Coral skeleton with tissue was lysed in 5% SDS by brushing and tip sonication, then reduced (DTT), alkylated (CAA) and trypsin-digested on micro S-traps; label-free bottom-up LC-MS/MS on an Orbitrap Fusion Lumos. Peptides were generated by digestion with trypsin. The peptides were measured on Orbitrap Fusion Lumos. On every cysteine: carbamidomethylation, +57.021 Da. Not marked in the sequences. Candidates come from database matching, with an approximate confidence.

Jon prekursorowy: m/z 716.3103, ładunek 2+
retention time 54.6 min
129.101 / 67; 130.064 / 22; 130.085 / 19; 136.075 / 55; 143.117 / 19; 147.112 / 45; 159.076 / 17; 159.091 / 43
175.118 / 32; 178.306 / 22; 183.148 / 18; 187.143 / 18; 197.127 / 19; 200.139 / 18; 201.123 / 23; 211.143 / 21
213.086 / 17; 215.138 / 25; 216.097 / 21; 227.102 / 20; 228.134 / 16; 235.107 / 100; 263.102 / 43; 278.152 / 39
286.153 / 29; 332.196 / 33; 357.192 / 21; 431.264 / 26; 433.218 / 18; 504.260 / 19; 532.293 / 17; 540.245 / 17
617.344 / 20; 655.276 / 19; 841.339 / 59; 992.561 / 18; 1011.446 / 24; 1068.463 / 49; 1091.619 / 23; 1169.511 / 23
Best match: DFTGGLGEDFDMK
Match probability: 99%
PTMs: none
Intensity explained: 47%
Specificity: one end was not made by the enzyme
Fragment matches: 129.10 y1-H2O; 130.09 y1-NH3; 147.11 y1; 216.10 int TGG; 228.13 int GGL; 235.11 a2; 263.10 b2; 278.15 y2; 540.25 y4; 655.28 y5; 841.34 y7; 1011.45 y9; 1068.46 y10; 1169.51 y11